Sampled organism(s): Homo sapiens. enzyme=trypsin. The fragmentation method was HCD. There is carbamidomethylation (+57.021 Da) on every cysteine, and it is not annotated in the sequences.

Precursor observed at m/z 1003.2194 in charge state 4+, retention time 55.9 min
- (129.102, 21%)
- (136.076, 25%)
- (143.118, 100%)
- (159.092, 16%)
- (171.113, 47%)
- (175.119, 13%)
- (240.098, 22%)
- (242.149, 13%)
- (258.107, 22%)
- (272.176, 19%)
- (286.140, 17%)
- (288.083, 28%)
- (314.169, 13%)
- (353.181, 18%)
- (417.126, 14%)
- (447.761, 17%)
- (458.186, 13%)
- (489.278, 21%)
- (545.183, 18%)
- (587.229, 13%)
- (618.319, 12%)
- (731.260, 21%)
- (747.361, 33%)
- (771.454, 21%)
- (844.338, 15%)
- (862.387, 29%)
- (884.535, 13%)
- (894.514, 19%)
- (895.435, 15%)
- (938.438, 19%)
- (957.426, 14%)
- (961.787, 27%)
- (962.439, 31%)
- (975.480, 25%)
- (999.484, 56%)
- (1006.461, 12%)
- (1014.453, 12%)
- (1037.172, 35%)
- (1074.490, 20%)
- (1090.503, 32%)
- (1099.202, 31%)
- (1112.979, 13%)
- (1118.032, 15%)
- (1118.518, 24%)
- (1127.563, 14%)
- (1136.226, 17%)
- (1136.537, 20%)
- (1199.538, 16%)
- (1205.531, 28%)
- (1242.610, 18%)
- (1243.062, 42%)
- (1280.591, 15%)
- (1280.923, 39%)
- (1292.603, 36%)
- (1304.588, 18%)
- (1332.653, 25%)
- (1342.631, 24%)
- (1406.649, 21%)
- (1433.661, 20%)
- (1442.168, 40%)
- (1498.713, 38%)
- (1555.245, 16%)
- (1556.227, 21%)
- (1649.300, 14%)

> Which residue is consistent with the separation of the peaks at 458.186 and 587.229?
Difference 129.043, in line with glutamate (E) (residue mass 129.043).

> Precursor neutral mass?
Take the m/z, subtract 1.00728, multiply what remains by 4, and you get 4008.848 Da.

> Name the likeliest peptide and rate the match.
AVDGDEQWILAEVVSYSHATNKYEVDDIDEEGKER
Reliability: 99%
Lower-ranked matches: none close

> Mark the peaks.
Y immonium 136.076, a2 143.118, W immonium 159.092, b2 171.113, y1 175.119, int EQ-H2O 240.098, int EQ 258.107, b3 286.140, int DGD 288.083, int LAE 314.169, int DGDE 417.126, b5 458.186, y4 489.278, b6 587.229, y5 618.319, y6 747.361, y7 862.387, y25 3+ 961.787, y8 975.480, y26 3+ 999.484, b9 1014.453, y27 3+ 1037.172, y18 2+ 1074.490, y9 1090.503, y28 3+ 1099.202, y19 2+ 1118.032, y20 2+ 1199.538, y10 1205.531, y21 2+ 1243.062, y33 3+ 1280.591, y33 3+ isotope 1280.923, y22 2+ 1292.603, y11 1304.588, y24 2+ 1406.649, y12 1433.661, y25 2+ 1442.168, y26 2+ 1498.713, y27 2+ 1555.245

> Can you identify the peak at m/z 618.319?
m/z 618.319 is assigned as y5, that is, the last 5 residues (EGKER), charge 1+.

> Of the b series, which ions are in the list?
b2, b3, b5, b6 and b9.

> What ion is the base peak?
The signal at m/z 143.118 corresponds to a2, namely the first 2 residues (AV), charge 1+, minus CO.

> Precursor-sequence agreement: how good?
The calculated m/z equals 1003.2198; accordingly, the error equals -0.4 ppm.